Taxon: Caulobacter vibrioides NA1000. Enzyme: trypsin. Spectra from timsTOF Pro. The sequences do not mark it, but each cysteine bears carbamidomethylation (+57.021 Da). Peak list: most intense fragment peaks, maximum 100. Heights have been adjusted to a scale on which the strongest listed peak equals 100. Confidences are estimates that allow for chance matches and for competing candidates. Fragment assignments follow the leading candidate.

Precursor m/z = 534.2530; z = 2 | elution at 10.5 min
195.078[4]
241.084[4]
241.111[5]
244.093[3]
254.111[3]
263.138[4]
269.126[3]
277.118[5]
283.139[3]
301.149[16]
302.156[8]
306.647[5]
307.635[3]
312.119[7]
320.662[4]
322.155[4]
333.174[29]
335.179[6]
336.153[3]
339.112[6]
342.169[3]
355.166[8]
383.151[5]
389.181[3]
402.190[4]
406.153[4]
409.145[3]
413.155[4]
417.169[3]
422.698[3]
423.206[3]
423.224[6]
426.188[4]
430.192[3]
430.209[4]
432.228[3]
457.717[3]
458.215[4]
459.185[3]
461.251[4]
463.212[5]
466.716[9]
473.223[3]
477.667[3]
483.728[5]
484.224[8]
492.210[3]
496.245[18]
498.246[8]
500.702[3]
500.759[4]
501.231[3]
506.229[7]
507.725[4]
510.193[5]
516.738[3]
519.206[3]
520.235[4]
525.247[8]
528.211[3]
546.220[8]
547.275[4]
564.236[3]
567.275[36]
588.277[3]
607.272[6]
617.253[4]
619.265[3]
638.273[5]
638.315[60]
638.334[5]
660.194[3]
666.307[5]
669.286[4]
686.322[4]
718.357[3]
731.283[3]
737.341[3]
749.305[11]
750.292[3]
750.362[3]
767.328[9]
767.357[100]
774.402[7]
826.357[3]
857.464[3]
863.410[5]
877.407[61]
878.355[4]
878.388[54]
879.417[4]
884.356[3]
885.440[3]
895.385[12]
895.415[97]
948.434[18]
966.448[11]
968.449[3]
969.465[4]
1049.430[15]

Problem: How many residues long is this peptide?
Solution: It contains 10 residues.

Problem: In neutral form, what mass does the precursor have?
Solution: 1066.491 Da [(m/z − 1.00728) × 2].

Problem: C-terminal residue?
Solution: It is lysine (K).

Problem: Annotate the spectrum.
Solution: 333.174: y3 +ADK | 496.245: y4 +Y | 567.275: y5 +A | 638.315: y6 +A | 767.357: y7 +E | 895.415: y8 +Q | 966.448: y9 +A | 483.728: y9(2+) | 301.149: b3 +TAQ | 430.192: b4 +E | 501.231: b5 +A | 877.407: y8-18 | 878.388: y8-17 | 948.434: y9-18 | 283.139: b3-18 | 525.247: p-18(2+)

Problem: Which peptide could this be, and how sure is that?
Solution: TAQEAAYADK, 99%

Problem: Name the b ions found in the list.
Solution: b3, b4 and b5.

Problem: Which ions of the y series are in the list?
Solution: y3, y4, y5, y6, y7, y8 and y9.

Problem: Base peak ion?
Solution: The peak at m/z 767.357 is y7: the last 7 residues (EAAYADK), charge 1+.